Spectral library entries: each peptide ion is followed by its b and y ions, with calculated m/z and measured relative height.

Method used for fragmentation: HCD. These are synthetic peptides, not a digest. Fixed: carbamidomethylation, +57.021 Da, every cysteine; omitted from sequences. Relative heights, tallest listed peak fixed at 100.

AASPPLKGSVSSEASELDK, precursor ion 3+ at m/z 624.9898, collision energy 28
143.0815 Th, 27 b2
147.1128 Th, 5 y1
230.1135 Th, 19 b3
262.1397 Th, 8 y2
375.2238 Th, 10 y3
405.2294 Th, 1 b9++
439.7087 Th, 5 y8++
454.7636 Th, 1 b10++
483.2247 Th, 6 y9++
504.2664 Th, 8 y4
591.2985 Th, 27 y5
662.3356 Th, 44 y6
668.8332 Th, 9 y13++
725.3752 Th, 5 y14++
749.8728 Th, 3 b16++
773.9016 Th, 81 y15++
791.3781 Th, 24 y7
809.4516 Th, 9 b9
822.4280 Th, 100 y16++
865.9440 Th, 41 y17++
878.4102 Th, 28 y8
901.4625 Th, 3 y18++
908.5200 Th, 7 b10
965.4422 Th, 30 y9
995.5520 Th, 3 b11
1208.5641 Th, 6 y12

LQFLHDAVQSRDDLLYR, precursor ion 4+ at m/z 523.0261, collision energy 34
175.1190 Th, 19 y1
242.1499 Th, 17 b2
338.1823 Th, 6 y2
377.6978 Th, 2 b6++
389.2183 Th, 5 b3
413.2163 Th, 1 b7++
451.2664 Th, 5 y3
502.3024 Th, 1 b4
509.2513 Th, 6 b13+++
519.2723 Th, 8 y8++
529.9340 Th, 98 y13+++
564.3504 Th, 20 y4
567.6287 Th, 14 y14+++
583.3016 Th, 16 y9++
616.6515 Th, 23 y15+++
632.8359 Th, 16 y10++
638.9951 Th, 1 b16+++
659.3376 Th, 5 y16+++
668.3544 Th, 65 y11++
679.3774 Th, 9 y5
725.8679 Th, 100 y12++
763.3734 Th, 3 b13++
794.3973 Th, 76 y13++
794.4043 Th, 76 y6
825.4254 Th, 2 b7
850.9394 Th, 20 y14++
924.4736 Th, 3 y15++

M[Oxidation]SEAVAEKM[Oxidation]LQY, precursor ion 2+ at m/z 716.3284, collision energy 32
182.0812 Th, 14 y1
235.0747 Th, 100 b2
310.1397 Th, 15 y2
364.1173 Th, 82 b3
423.2238 Th, 2 y3
435.1544 Th, 73 b4
505.2201 Th, 6 b9++
534.2228 Th, 20 b5
561.7621 Th, 3 b10++
570.2592 Th, 8 y4
605.2599 Th, 10 b6
625.7914 Th, 2 b11++
698.3542 Th, 22 y5
734.3026 Th, 11 b7
827.3968 Th, 13 y6
862.3975 Th, 15 b8
898.4339 Th, 42 y7
997.5023 Th, 17 y8
1009.4329 Th, 11 b9
1068.5394 Th, 13 y9
1122.5170 Th, 10 b10
1197.5820 Th, 5 y10
1250.5756 Th, 2 b11
1284.6140 Th, 3 y11

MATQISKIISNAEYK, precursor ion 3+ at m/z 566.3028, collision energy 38
147.1128 Th, 82 y1
203.0849 Th, 58 b2
304.1326 Th, 9 b3
310.1761 Th, 100 y2
432.1911 Th, 9 b4
439.2187 Th, 7 y3
510.2558 Th, 25 y4
576.8166 Th, 5 y10++
624.2988 Th, 21 y5
697.3879 Th, 6 y12++
711.3308 Th, 89 y6
824.4149 Th, 70 y7
873.4863 Th, 10 b8
937.4989 Th, 64 y8
1065.5939 Th, 18 y9
1152.6259 Th, 45 y10

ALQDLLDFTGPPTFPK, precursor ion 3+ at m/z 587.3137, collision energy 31
147.1128 Th, 100 y1
185.1284 Th, 41 b2
244.1656 Th, 83 y2
313.1870 Th, 15 b3
343.6972 Th, 72 y6++
372.2080 Th, 7 y7++
428.2140 Th, 26 b4
492.2816 Th, 7 y4
541.2980 Th, 30 b5
654.3821 Th, 17 b6
686.3872 Th, 47 y6
743.4086 Th, 33 y7
769.4091 Th, 26 b7
844.4564 Th, 23 y8
1106.5516 Th, 10 y10

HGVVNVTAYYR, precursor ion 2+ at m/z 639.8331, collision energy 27
175.1190 Th, 48 y1
195.0876 Th, 100 b2
294.1561 Th, 97 b3
393.2245 Th, 45 b4
507.2674 Th, 19 b5
571.3036 Th, 9 y10++
572.2827 Th, 25 y4
606.3358 Th, 19 b6
673.3304 Th, 66 y5
772.3988 Th, 33 y6
886.4418 Th, 68 y7
985.5101 Th, 83 y8
1084.5786 Th, 52 y9
1141.6000 Th, 91 y10

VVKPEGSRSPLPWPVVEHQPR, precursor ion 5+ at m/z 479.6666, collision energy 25
175.1190 Th, 1 y1
199.1441 Th, 4 b2
269.1483 Th, 3 y4++
272.1717 Th, 4 y2
314.1785 Th, 1 b9+++
321.1786 Th, 15 y8+++
327.2391 Th, 1 b3
333.6695 Th, 1 y5++
346.5294 Th, 4 b10+++
383.2037 Th, 8 y6++
383.2051 Th, 8 y9+++
384.2242 Th, 6 b11+++
400.2303 Th, 4 y3
415.5560 Th, 11 y10+++
416.5751 Th, 2 b12+++
424.2918 Th, 1 b4
427.2481 Th, 1 b8++
432.7379 Th, 7 y7++
470.7642 Th, 6 b9++
478.6015 Th, 3 b13+++
481.2643 Th, 100 y8++
510.9524 Th, 1 b14+++
519.2905 Th, 2 b10++
537.2892 Th, 6 y4
574.3040 Th, 5 y9++
575.8326 Th, 69 b11++
595.6567 Th, 1 y15+++
610.3559 Th, 1 b6
614.6638 Th, 1 y16+++
622.8304 Th, 8 y10++
624.3589 Th, 7 b12++
657.6780 Th, 1 y17+++
666.3318 Th, 6 y5
690.0289 Th, 16 y18+++
708.3847 Th, 1 b19+++
717.3986 Th, 4 b13++
765.4002 Th, 8 y6
765.9250 Th, 1 b14++
815.4592 Th, 1 b15++
864.4686 Th, 2 y7
921.4921 Th, 1 y16++
961.5214 Th, 4 y8
1150.6578 Th, 1 b11

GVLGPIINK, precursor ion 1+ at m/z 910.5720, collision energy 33
147.1128 Th, 10 y1
157.0972 Th, 7 b2
261.1557 Th, 63 y2
270.1812 Th, 16 b3
327.2027 Th, 28 b4
374.2398 Th, 80 y3
424.2554 Th, 30 b5
487.3239 Th, 5 y4
537.3395 Th, 78 b6
584.3766 Th, 79 y5
641.3981 Th, 100 y6
650.4236 Th, 25 b7
754.4822 Th, 57 y7
764.4665 Th, 5 b8
853.5505 Th, 3 y8

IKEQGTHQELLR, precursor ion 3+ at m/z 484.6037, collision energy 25
175.1190 Th, 4 y1
242.1863 Th, 10 b2
288.2030 Th, 1 y2
329.6978 Th, 2 y5++
371.2289 Th, 3 b3
397.7114 Th, 3 b7++
398.2272 Th, 5 y6++
401.2871 Th, 3 y3
448.7511 Th, 2 y7++
461.7407 Th, 4 b8++
477.2618 Th, 11 y8++
499.2875 Th, 1 b4
526.2620 Th, 3 b9++
530.3297 Th, 8 y4
541.2911 Th, 9 y9++
582.8040 Th, 2 b10++
605.8124 Th, 100 y10++
639.3461 Th, 2 b11++
657.3566 Th, 1 b6
658.3882 Th, 12 y5
669.8599 Th, 51 y11++
794.4155 Th, 2 b7
795.4471 Th, 3 y6
896.4948 Th, 1 y7
953.5163 Th, 3 y8
1081.5748 Th, 1 y9
1164.6007 Th, 1 b10

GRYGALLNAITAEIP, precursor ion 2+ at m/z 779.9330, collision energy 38
116.0706 Th, 67 y1
214.1299 Th, 3 b2
229.1547 Th, 16 y2
366.2136 Th, 7 b7++
423.2350 Th, 28 b8++
458.7536 Th, 52 b9++
505.2518 Th, 8 b5
515.2957 Th, 2 b10++
565.8195 Th, 25 b11++
601.3380 Th, 6 b12++
618.3358 Th, 25 b6
665.8593 Th, 4 b13++
731.4199 Th, 30 b7
828.4462 Th, 3 y8
845.4628 Th, 43 b8
916.4999 Th, 93 b9
1029.5840 Th, 40 b10
1130.6317 Th, 10 b11
1201.6688 Th, 17 b12
1330.7114 Th, 100 b13
1443.7954 Th, 3 b14

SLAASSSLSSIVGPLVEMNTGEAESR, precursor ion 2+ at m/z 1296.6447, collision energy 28
175.1190 Th, 6 y1
262.1510 Th, 17 y2
343.1976 Th, 4 b4
391.1936 Th, 5 y3
430.2296 Th, 9 b5
462.2307 Th, 10 y4
517.2617 Th, 8 b6
591.2733 Th, 3 y5
604.2937 Th, 7 b7
648.2947 Th, 9 y6
717.3777 Th, 13 b8
749.3424 Th, 9 y7
804.4098 Th, 12 b9
863.3854 Th, 11 y8
891.4418 Th, 5 b10
994.4258 Th, 13 y9
1004.5259 Th, 5 b11
1103.5942 Th, 12 b12
1123.4684 Th, 26 y10
1160.6157 Th, 4 b13
1222.5369 Th, 9 y11
1432.6737 Th, 43 y13
1489.6952 Th, 100 y14
1588.7635 Th, 53 y15
1701.8477 Th, 10 y16
1788.8796 Th, 8 y17
1875.9116 Th, 9 y18

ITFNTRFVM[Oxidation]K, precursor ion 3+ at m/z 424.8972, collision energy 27
147.1128 Th, 6 y1
215.1390 Th, 9 b2
294.1482 Th, 7 y2
348.6967 Th, 1 y5++
393.2166 Th, 1 y3
399.2206 Th, 1 y6++
456.2420 Th, 7 y7++
529.7762 Th, 60 y8++
540.2850 Th, 3 y4
563.7893 Th, 1 b9++
580.3000 Th, 100 y9++
696.3862 Th, 1 y5
797.4338 Th, 3 y6
911.4767 Th, 9 y7
1058.5452 Th, 1 y8

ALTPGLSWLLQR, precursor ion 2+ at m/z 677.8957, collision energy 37
175.1190 Th, 18 y1
185.1284 Th, 64 b2
286.1761 Th, 12 b3
303.1775 Th, 11 y2
416.2616 Th, 20 y3
440.2504 Th, 1 b5
529.3456 Th, 27 y4
535.3113 Th, 27 y9++
585.8351 Th, 2 y10++
715.4250 Th, 37 y5
802.4570 Th, 82 y6
915.5411 Th, 27 y7
972.5625 Th, 65 y8
1052.6139 Th, 6 b10
1069.6152 Th, 100 y9
1170.6630 Th, 8 y10
1180.6725 Th, 1 b11